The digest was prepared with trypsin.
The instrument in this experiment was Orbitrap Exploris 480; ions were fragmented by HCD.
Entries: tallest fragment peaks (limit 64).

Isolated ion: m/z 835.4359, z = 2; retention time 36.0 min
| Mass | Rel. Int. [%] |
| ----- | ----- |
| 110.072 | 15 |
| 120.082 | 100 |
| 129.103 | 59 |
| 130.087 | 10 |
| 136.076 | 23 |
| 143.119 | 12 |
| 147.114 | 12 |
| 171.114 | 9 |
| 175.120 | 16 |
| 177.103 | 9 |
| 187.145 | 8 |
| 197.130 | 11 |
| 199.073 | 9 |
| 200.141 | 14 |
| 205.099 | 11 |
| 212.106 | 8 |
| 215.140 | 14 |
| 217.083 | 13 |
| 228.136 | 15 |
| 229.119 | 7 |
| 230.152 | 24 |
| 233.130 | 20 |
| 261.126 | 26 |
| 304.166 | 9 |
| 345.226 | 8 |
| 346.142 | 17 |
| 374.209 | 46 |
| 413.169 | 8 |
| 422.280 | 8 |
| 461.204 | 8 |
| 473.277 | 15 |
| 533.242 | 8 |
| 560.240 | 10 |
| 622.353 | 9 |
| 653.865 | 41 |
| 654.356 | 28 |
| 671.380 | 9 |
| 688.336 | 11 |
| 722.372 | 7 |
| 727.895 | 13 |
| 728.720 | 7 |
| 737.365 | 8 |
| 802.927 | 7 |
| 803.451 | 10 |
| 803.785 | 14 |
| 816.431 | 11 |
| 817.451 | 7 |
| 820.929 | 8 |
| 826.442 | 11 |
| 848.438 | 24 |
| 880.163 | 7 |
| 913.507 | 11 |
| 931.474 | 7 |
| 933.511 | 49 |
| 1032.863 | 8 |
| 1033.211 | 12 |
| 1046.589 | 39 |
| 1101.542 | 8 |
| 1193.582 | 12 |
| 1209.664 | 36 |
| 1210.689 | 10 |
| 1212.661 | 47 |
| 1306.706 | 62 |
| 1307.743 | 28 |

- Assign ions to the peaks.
  147.114 y1, 422.280 y3, 622.353 y5, 933.511 y8, 1046.589 y9, 1209.664 y10, 1306.706 y11, 653.865 y11 2+, 217.083 b2, 461.204 b4, 737.365 b6, 129.103 y1-H2O, 130.087 y1-NH3, 816.431 y7-H2O, 199.073 b2-H2O, 346.142 b3-H2O, 826.442 precursor-H2O 2+, 374.209 internal PYL, 413.169 internal PDEA, 473.277 internal PYLV, 560.240 internal PDEAF, 688.336 internal PDEAFK, 120.082 imm F, 136.076 imm Y

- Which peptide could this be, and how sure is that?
  DTFPYLVPDEAFKK (very high)